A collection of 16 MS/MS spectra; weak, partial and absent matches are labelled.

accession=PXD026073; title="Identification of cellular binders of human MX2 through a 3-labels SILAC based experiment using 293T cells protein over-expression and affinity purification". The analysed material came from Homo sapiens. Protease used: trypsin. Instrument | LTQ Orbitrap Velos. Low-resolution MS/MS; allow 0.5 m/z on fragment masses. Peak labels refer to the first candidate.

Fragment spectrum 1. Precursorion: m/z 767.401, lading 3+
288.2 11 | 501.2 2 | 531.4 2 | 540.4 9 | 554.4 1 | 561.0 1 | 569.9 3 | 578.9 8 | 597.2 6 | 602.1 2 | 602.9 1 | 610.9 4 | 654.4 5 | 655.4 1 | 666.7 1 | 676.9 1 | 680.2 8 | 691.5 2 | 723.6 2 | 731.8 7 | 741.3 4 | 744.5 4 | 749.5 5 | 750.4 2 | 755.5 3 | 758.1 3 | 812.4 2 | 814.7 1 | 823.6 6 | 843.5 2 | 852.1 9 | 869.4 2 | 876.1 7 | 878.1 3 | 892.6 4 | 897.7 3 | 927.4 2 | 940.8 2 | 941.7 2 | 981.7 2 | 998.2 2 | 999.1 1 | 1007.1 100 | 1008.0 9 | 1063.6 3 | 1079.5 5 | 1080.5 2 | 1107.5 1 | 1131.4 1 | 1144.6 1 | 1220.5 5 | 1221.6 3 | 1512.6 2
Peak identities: y2+ (288.2); y5+ (597.2); y6+ (654.4); y7+ (741.3); y8+ (812.4); y11+ (1079.5); y11++ (540.4); b9+ (1220.5); b9++ (610.9); b12++ (744.5); b14++ (823.6); b15++ (852.1); b4-NH3+ (602.1); b4-NH3+ isotope (602.9); y6+ isotope (655.4); y11+ isotope (1080.5); b9+ isotope (1221.6)
Plausible peptides:
  FRWENNFLIPGLASGPPDLR at M+1 30%
  FRWEN(+0.98)NFLIPGLASGPPDLR 20%
  FRWENN(+0.98)FLIPGLASGPPDLR 20%
Precursor neutral mass: 2299.181 Da (M+1 peak)

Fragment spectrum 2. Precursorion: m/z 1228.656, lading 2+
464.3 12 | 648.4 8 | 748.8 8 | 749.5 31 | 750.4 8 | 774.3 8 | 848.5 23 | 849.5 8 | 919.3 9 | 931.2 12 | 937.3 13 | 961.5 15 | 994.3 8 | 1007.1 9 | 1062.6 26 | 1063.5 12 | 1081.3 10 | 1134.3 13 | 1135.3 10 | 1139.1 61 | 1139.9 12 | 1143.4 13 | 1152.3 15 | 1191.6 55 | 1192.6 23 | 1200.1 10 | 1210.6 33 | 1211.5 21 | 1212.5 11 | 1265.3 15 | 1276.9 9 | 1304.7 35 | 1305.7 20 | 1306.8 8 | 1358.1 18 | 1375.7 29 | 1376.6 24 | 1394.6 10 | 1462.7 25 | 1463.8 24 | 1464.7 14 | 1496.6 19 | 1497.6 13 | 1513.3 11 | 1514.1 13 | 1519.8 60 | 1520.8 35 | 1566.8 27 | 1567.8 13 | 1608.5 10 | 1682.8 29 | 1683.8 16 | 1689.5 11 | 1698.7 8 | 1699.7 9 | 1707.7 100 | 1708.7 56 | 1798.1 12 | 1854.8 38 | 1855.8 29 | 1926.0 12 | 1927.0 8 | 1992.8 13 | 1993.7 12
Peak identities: y4+ (464.3); y6+ (648.4); y7+ (749.5); y8+ (848.5); y9+ (961.5); y10+ (1062.6); y11+ (1191.6); y12+ (1304.7); y13+ (1375.7); y14+ (1462.7); y15+ (1519.8); y16+ (1682.8); y17+ (1798.1); y18+ (1854.8); y19+ (1926.0); y20++ (1007.1); y23++ (1143.4); b9+ (774.3); b10+ (937.3); b11+ (994.3); b12+ (1081.3); b13+ (1152.3); b14+ (1265.3); b15+ (1394.6); b17+ (1608.5); b18+ (1707.7); b21+ (1992.8); b10-H2O+ (919.3); b13-H2O+ (1134.3); y7+ isotope (750.4); y8+ isotope (849.5); y10+ isotope (1063.5); b13-H2O+ isotope (1135.3); y11+ isotope (1192.6); y12+ isotope (1305.7); y13+ isotope (1376.6); y14+ isotope (1463.8); y15+ isotope (1520.8); y16+ isotope (1683.8); b18+ isotope (1708.7); y18+ isotope (1855.8); y19+ isotope (1927.0); b21+ isotope (1993.7)
Plausible peptides:
  AVSDASAGDYGSAIETLVTAISLIK(+4.03) 99%
Intensity explained: 73%
Protein's organism: Homo sapiens
Precursor neutral mass: 2455.297 Da

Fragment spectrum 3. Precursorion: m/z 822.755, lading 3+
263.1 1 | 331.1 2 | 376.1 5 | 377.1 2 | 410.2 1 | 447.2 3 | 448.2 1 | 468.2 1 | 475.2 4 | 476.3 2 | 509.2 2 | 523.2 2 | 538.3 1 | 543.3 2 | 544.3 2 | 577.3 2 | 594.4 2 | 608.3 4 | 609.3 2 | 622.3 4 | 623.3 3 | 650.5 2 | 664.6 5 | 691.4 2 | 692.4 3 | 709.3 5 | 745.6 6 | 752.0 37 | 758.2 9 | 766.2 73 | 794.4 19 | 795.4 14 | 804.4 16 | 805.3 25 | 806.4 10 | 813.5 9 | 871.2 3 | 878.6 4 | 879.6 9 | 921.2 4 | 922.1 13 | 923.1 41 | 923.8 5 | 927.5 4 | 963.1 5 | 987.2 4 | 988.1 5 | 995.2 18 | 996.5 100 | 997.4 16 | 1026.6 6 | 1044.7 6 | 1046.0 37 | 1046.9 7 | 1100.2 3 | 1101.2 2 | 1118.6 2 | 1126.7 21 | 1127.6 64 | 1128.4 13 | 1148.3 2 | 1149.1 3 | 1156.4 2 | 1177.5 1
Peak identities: y15++ (758.2); y17++ (879.6); y18++ (923.1); y19++ (996.5); y20++ (1046.0); y21++ (1127.6); b3+ (376.1); b4+ (475.2); b5+ (622.3); b6+ (709.3); b11++ (650.5); b6-H2O+ (691.4); y21+++ or b13++ (752.0)
Plausible peptides:
  LVYVFSQDFTVFGGSLSGAHAQK(+8.01) 90%
Intensity explained: 47%
Protein's organism: Homo sapiens
Precursor neutral mass: 2465.243 Da

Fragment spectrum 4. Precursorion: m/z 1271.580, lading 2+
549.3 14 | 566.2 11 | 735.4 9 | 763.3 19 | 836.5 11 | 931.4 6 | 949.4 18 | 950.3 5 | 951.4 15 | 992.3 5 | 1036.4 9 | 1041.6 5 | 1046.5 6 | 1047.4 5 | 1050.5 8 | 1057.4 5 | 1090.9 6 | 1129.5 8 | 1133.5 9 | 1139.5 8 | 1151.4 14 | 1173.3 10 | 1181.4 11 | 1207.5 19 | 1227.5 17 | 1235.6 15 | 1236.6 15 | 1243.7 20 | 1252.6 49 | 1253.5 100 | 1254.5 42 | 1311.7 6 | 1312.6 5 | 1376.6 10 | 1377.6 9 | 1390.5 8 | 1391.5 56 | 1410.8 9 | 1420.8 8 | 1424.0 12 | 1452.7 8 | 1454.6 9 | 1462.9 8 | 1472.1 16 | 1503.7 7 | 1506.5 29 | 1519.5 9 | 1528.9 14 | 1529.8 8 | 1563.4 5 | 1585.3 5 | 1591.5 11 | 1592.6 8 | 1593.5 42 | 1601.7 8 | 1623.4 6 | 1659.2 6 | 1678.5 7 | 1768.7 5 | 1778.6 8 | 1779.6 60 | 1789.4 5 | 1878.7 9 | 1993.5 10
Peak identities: y5+ (549.3); y6+ (735.4); y7+ (836.5); y8+ (951.4); y9+ (1050.5); y12+ (1391.5); y13+ (1506.5); y14+ (1593.5); y15+ (1779.6); y16+ (1878.7); y20++ (1207.5); b7+ (763.3); b8+ (949.4); b9+ (1036.4); b10+ (1151.4); b14+ (1591.5); b8-H2O+ (931.4); b10-H2O+ (1133.5); b8+ isotope (950.3); b14+ isotope (1592.6)
Plausible peptides:
  GAFC(+57.02)DLVWSDPEDVDTWAISPR(+6.02) 99%
Intensity explained: 40%
Protein's organism: Homo sapiens
Precursor neutral mass: 2541.145 Da

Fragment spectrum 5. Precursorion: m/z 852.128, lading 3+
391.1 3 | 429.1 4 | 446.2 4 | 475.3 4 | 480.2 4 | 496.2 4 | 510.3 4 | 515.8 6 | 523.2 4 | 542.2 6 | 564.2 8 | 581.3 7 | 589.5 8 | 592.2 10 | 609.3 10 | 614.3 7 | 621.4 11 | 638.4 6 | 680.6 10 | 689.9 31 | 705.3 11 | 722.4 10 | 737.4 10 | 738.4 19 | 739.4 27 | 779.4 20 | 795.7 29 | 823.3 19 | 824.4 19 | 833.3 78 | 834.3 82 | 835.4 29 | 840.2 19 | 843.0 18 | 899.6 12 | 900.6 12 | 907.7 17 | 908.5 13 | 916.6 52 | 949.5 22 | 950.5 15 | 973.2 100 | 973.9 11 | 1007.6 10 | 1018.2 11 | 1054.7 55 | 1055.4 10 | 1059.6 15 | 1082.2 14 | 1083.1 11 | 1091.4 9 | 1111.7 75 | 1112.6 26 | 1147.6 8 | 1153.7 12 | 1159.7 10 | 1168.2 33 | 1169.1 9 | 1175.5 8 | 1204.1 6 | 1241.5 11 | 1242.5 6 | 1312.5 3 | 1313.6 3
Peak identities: y10++ (515.8); y12+ (1241.5); y12++ (621.4); y13++ (689.9); y14++ (739.4); y18++ (973.2); y19++ (1054.7); y21++ (1168.2); y22++ (1204.1); b4+ (446.2); b5+ (609.3); b6+ (722.4); b20++ (1111.7); b21++ (1147.6); b4-NH3+ (429.1); b5-NH3+ (592.2); b6-NH3+ (705.3); b7-NH3+ (834.3); b9-H2O+ (1059.6); a5+ (581.3); b10-NH3+ or y21-H2O++ (1159.7); b7-NH3+ isotope (835.4); y12+ isotope (1242.5)
Plausible peptides:
  FALNYLQ(+0.98)LLVHPNPPSVLFGADK 40%
  FALNYLQLLVHPNPPSVLFGADK at M+1 30%
  FALN(+0.98)YLQLLVHPNPPSVLFGADK 25%
Protein's organism: Homo sapiens
Precursor neutral mass: 2553.362 Da

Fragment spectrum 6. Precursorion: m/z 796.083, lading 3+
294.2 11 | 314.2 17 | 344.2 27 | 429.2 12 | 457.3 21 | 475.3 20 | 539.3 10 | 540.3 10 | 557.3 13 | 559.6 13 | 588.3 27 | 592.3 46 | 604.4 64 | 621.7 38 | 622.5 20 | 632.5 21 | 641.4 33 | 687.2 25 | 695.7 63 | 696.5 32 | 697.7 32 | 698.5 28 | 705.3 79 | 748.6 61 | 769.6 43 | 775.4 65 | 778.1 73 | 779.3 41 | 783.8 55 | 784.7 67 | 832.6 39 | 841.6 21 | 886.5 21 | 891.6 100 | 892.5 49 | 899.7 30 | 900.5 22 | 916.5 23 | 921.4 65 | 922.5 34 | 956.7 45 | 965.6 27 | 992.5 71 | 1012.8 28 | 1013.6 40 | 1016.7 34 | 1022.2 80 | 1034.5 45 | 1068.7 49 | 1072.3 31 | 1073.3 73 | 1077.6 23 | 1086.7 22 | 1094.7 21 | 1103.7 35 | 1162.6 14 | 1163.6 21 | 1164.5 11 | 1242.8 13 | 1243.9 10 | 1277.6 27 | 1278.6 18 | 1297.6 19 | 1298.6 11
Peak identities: y3+ (457.3); y4+ (604.4); y5+ (705.3); y6+ (891.6); y7+ (992.5); y17++ (1086.7); b10++ (559.6); b11++ (641.4); b12++ (697.7); b13++ (748.6); b14++ (841.6); b18++ (1103.7); y17-H2O++ (1077.6); b8-H2O+ (886.5); b11-H2O++ (632.5); b18-H2O++ (1094.7); y2+ or b3+ (344.2); y16++ or b17++ (1022.2); y6+ isotope (892.5)
Plausible peptides:
  TIENK(+4.03)QDAVDYLTWTFLYR(+6.02) 99%
Intensity explained: 35%
Protein's organism: Homo sapiens
Precursor neutral mass: 2385.227 Da

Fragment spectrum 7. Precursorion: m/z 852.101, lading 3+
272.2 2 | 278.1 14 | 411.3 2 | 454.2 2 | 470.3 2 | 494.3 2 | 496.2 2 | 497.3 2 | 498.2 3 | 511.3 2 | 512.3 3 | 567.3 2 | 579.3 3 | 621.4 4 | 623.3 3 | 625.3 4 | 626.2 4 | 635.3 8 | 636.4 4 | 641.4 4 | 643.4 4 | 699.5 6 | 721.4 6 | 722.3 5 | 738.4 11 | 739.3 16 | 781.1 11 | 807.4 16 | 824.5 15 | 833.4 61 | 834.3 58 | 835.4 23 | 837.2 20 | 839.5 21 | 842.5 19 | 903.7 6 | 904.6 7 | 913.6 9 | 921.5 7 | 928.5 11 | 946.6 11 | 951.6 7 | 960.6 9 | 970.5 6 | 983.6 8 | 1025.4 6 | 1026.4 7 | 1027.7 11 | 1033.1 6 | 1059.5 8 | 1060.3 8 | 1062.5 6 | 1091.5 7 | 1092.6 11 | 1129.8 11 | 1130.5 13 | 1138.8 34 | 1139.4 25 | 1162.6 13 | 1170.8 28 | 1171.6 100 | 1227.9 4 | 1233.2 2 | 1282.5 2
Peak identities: y2+ (278.1); y5+ (635.3); y9++ (579.3); y15++ (970.5); y17++ (1092.6); y19++ (1171.6); b12++ (699.5); b16++ (960.6); b19++ (1138.8); y19-H2O++ (1162.6); b19-NH3++ or b19-H2O++ (1130.5)
Plausible peptides:
  VLGTEDLYDYIDK(+4.03)YNIELDPR(+6.02) 99%
Intensity explained: 29%
Protein's organism: Homo sapiens
Precursor neutral mass: 2553.281 Da

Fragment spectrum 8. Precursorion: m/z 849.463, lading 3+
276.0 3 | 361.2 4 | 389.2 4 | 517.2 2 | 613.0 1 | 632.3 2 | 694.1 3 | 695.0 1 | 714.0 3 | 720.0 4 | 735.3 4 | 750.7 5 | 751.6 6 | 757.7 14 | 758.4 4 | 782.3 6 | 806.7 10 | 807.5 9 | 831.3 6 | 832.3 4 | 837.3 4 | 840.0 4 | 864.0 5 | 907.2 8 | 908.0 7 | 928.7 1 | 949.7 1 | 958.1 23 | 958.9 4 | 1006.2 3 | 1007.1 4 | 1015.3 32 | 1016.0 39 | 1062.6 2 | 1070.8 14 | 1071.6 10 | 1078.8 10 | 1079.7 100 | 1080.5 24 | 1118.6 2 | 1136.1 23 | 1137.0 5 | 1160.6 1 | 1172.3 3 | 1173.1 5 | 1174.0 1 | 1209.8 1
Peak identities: y6+ (735.3); y14++ (864.0); y16++ (958.1); y17++ (1016.0); y18++ (1079.7); y19++ (1136.1); y19+++ (757.7); b3+ (276.0); b4+ (389.2); b5+ (517.2); b6+ (632.3); y9-NH3+ (1078.8); y18-H2O++ (1070.8)
Plausible peptides:
  AGFIQDTSLILYEEVK(+4.03)PNLTER(+6.02) 99%
Intensity explained: 56%
Protein's organism: Homo sapiens
Precursor neutral mass: 2545.367 Da

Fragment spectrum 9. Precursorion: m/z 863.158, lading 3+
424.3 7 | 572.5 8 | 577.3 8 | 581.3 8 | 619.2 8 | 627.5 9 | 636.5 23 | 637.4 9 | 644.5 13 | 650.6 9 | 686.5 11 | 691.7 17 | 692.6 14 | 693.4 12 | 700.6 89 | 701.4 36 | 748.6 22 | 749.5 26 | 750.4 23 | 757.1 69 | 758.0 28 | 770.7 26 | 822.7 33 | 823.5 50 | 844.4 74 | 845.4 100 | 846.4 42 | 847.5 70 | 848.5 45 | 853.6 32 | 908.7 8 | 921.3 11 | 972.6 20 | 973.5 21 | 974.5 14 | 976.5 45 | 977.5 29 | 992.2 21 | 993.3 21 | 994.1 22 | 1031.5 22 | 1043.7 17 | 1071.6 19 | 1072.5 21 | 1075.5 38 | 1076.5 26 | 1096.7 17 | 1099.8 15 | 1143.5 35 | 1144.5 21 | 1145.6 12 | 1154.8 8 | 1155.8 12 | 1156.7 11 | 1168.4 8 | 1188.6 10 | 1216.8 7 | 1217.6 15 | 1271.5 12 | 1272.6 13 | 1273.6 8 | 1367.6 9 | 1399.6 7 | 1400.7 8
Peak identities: no ion series assigned
Plausible peptides: no peptide assigned
Precursor neutral mass: 2586.452 Da

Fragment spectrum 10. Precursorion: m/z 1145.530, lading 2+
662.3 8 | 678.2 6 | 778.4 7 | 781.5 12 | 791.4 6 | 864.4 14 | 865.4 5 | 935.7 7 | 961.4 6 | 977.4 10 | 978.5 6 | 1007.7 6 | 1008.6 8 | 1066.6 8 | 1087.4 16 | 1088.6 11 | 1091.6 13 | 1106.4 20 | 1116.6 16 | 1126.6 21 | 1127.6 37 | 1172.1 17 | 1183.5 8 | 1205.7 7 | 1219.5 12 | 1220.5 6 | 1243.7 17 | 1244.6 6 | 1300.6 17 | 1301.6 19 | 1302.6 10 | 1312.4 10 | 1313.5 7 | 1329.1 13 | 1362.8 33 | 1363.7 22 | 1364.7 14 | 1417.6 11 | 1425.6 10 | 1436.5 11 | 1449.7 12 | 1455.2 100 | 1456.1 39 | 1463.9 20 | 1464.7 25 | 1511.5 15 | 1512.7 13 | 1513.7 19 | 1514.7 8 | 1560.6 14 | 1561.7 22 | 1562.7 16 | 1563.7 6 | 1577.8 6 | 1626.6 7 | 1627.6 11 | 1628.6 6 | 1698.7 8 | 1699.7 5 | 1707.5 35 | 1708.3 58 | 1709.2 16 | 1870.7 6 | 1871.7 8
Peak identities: y6+ (662.3); y8+ (864.4); y9+ (977.4); y10+ (1106.4); y11+ (1219.5); y13+ (1511.5); y14+ (1626.6); y19++ (1116.6); b7+ (778.4); b10+ (1183.5); b11+ (1312.4); b12+ (1425.6); b14+ (1627.6); b15+ (1698.7); y8+ isotope (865.4); y9+ isotope (978.5); y11+ isotope (1220.5); b11+ isotope (1313.5); b14+ isotope (1628.6); b15+ isotope (1699.7)
Plausible peptides:
  GKVSYQDYEIEISDASEVEK at M+1 85%
Intensity explained: 20%
Protein's organism: Homo sapiens
Precursor neutral mass: 2289.045 Da (M+1 peak)

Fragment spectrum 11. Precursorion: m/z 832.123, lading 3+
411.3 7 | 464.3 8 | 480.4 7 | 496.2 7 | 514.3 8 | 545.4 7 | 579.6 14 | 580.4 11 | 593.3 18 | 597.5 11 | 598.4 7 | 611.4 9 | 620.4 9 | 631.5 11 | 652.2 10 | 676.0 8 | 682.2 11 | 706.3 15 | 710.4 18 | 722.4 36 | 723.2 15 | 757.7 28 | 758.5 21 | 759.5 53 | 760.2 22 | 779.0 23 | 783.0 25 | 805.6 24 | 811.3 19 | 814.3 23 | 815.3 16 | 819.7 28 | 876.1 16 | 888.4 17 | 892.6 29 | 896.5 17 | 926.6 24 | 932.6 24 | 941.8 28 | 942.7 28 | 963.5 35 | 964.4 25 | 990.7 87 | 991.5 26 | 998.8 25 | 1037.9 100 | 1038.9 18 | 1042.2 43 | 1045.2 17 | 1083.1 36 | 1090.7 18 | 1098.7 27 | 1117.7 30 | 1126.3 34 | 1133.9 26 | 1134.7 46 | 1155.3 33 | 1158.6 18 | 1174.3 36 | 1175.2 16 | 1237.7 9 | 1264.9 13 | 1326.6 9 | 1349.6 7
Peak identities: y4+ (464.3); y5+ (593.3); y6+ (706.3); y8+ (963.5); y9+ (1126.3); y10++ (620.4); y11+ (1326.6); y16++ (892.6); y18++ (998.8); y19++ (1042.2); y20++ (1098.7); b4+ (411.3); b6+ (611.4); b7+ (710.4); b21++ (1117.7); b22++ (1174.3); b5-H2O+ (480.4); b14-H2O+ (1349.6); y8+ isotope (964.4)
Plausible peptides:
  ILAISLVGSELASLYQEIEM(+15.99)GLK at M+1 99%
Intensity explained: 27%
Protein's organism: Homo sapiens
Precursor neutral mass: 2493.347 Da (M+1 peak)

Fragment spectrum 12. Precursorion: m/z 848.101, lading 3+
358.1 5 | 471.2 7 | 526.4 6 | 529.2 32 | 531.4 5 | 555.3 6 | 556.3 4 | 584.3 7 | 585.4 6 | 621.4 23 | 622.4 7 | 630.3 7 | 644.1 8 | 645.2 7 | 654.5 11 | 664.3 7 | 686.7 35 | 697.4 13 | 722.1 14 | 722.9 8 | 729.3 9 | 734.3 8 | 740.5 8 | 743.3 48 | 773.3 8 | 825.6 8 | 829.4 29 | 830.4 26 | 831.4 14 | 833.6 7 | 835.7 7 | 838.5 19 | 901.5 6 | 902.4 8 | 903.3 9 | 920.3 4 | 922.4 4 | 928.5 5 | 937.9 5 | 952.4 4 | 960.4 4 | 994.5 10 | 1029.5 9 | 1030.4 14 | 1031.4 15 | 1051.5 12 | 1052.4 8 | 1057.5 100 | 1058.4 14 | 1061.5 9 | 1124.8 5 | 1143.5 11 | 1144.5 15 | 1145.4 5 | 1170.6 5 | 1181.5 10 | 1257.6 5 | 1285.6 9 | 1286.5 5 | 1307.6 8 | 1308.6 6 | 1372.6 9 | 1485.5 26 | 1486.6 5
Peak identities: y4+ (555.3); y7+ (960.4); y8+ (1057.5); y8++ (529.2); y9+ (1170.6); b10++ (630.3); b11+ (1372.6); b11++ (686.7); b12+ (1485.5); b12++ (743.3); b15++ (937.9); b16++ (994.5); b17++ (1051.5); b7-NH3+ (838.5); b10-H2O++ (621.4); b12-H2O++ (734.3); b19++ or y19-H2O++ (1181.5); y8+ isotope (1058.4); b12+ isotope (1486.6)
Plausible peptides:
  R(+6.02)VFIMDSC(+57.02)DELIPEYLNFIR(+6.02) 99%
Intensity explained: 49%
Protein's organism: Homo sapiens
Precursor neutral mass: 2541.281 Da

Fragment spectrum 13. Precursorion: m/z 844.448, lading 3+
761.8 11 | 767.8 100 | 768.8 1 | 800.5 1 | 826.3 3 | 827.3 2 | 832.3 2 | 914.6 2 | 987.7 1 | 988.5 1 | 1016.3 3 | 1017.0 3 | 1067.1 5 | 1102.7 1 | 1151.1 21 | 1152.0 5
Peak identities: y18++ (1017.0); y19++ (1067.1); y21++ (1151.1); y21+++ (767.8); y21-H2O+++ (761.8)
Plausible peptides:
  TEPATGFIDGDLIESFLDISR(+6.02)PK(+4.03) 90%
Intensity explained: 86%
Protein's organism: Homo sapiens
Precursor neutral mass: 2530.322 Da

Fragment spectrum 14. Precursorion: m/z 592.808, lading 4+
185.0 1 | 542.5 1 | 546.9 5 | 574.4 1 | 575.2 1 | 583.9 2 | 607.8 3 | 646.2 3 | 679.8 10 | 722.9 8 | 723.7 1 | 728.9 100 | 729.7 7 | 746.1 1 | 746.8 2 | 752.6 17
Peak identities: no ion series assigned
Plausible peptides:
  SVGEVMGIGRSFEEAFQK(+57.02)ALR 10%
  SVGEVM(+57.02)GIGRSFEEAFQKALR 5%
  SVGEVMGIGRSFE(+57.02)EAFQKALR 5%
  SVGEVMGIGRSFEE(+57.02)AFQKALR 5%
These differ only in where the modification sits.
Precursor neutral mass: 2367.203 Da

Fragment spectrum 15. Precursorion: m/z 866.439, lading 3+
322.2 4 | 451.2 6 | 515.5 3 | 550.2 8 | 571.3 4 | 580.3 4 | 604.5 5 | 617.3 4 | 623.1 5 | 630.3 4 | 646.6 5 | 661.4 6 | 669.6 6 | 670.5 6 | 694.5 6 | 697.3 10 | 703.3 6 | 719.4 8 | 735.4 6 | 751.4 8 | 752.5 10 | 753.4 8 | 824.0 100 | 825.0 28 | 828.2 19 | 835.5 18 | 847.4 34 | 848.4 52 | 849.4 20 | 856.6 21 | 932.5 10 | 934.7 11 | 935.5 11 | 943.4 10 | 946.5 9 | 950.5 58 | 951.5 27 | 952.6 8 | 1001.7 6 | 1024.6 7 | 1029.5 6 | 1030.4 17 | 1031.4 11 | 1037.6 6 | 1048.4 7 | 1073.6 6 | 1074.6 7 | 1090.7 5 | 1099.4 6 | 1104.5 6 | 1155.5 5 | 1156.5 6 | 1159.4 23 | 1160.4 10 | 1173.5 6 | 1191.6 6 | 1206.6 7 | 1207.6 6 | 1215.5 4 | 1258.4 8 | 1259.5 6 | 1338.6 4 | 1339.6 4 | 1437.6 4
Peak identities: y6+ (661.4); y7+ (847.4); y8+ (934.7); y11++ (630.3); y14++ (824.0); y18++ (1030.4); b11+ (1338.6); b12+ (1437.6); b12++ (719.4); b10-H2O+ (1191.6); a6+ (697.3); b11+ isotope (1339.6)
Plausible peptides:
  EMYDADLLEEEVIISWSEK(+6.02)ASK(+6.02) 60%
Precursor neutral mass: 2596.295 Da

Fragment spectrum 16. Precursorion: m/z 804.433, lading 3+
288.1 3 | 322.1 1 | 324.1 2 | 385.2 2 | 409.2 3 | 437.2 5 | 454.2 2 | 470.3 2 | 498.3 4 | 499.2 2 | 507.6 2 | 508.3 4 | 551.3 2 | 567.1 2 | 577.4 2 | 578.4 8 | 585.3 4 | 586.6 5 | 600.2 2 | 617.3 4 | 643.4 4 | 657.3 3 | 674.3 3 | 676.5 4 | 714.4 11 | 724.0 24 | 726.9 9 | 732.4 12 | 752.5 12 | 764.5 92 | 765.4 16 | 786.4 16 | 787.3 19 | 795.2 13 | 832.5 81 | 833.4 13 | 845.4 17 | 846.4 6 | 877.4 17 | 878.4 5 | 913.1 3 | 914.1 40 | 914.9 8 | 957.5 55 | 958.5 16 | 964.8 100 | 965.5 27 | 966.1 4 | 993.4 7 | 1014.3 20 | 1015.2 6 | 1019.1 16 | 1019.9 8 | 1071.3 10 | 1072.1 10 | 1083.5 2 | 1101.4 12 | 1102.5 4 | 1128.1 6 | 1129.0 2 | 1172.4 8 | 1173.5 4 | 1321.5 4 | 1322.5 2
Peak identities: y3+ (454.2); y8+ (993.4); y9++ (578.4); y12++ (726.9); y15++ (832.5); y16++ (914.1); y17++ (957.5); y20++ (1128.1); y20+++ (752.5); b4+ (385.2); b5+ (498.3); b6+ (585.3); y3-NH3+ (437.2); y14-H2O++ (795.2); b8-H2O+ (787.3); y18++ or b20-H2O++ (1014.3)
Plausible peptides:
  GVLDLSYGPGPSLR(+6.02)PQNVTSWR(+6.02) 90%
Intensity explained: 35%
Protein's organism: Homo sapiens
Precursor neutral mass: 2410.277 Da